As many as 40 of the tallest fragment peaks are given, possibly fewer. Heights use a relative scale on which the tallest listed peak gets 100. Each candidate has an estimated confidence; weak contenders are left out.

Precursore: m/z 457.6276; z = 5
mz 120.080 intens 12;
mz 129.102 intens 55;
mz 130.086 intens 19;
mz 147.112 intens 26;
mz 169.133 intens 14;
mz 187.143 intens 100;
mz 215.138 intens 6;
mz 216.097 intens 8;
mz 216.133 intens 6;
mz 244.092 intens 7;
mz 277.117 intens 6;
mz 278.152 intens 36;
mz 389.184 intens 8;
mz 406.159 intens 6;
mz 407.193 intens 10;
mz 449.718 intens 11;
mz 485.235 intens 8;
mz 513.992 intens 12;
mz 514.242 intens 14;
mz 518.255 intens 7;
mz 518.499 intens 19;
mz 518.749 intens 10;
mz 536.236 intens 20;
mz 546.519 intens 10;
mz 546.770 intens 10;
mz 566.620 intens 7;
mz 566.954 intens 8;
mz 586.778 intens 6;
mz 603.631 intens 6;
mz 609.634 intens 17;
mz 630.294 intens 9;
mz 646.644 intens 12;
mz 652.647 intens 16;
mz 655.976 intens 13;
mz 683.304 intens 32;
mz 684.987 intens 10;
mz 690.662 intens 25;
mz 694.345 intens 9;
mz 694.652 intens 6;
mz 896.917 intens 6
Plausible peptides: {"TLNEEKRKEEESKFEEMK": "near certain, 99%"}
Modified residues: none; Formula: C96H158N26O36S; Monoisotopic mass: 2283.1053 Da; Error: -1.6 ppm; Intensity explained: 73%; Species: Homo sapiens; Stretches of unproven order: T1-L2, K6-E10, S12-K13
Marked peaks: 147.112 -> y1 | 278.152 -> y2 | 407.193 -> y3 | 536.236 -> y4 | 683.304 -> y5 | 449.718 -> y7++ | 514.242 -> y8++ | 566.620 -> y13+++ | 609.634 -> y14+++ | 652.647 -> y15+++ | 690.662 -> y16+++ | 215.138 -> b2 | 129.102 -> y1-H2O | 130.086 -> y1-NH3 | 389.184 -> y3-H2O | 187.143 -> a2 | 216.097 -> internal NE-CO | 216.133 -> internal SK | 244.092 -> internal NE | 277.117 -> internal FE | 406.159 -> internal FEE | 120.080 -> imm. F | 566.954 -> y13+++ isotope

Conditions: Species sampled: Homo sapiens. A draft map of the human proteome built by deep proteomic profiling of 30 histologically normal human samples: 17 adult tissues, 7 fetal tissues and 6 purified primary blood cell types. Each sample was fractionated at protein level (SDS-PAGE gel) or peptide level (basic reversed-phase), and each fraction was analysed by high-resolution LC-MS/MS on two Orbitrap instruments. Conditions of this sample: clinical group: histologically normal; time: fetal; material: liver; extract: basic reversed-phase peptide fractionation; method: basic reversed-phase fractionation, LTQ Orbitrap Elite; fraction: 01. Digest: trypsin. Fragmentation type: HCD.